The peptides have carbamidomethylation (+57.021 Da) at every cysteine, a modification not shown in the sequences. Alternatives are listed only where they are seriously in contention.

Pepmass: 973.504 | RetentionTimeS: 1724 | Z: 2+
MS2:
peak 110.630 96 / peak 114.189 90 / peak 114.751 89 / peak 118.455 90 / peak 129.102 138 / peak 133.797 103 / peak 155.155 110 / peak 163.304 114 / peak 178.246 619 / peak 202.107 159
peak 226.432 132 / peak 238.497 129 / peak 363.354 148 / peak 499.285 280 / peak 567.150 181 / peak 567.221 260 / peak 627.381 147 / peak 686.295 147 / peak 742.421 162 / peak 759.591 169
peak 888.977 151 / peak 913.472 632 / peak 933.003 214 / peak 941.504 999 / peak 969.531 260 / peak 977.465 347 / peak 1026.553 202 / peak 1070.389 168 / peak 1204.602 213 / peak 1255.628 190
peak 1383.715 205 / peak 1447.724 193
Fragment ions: 499.285 b4; 627.381 b5; 742.421 b6; 913.472 y9-CH4SO; 941.504 precursor-CH4SO++; 969.531 b8; 977.465 y9; 1026.553 y10-CH4SO; 1204.602 y11; 1255.628 y12-CH4SO; 1383.715 y13-CH4SO; 1447.724 y13
Peptide: KQEIKDNLPSM(ox)LEAASR [highly likely]
Mods: oxidation on M11; Calculated monoisotopic mass: 1944.9939 Da; Backbone bonds with an ion: 4 of 16; Precursor neutral mass: 1944.993 Da

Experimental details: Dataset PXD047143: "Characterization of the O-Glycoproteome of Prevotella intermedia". The biological source of the sample is Prevotella intermedia ATCC 25611 = DSM 20706. Sample conditions: strain: ATCC 25611. Digestion: trypsin. Spectra were acquired on Orbitrap Fusion Lumos.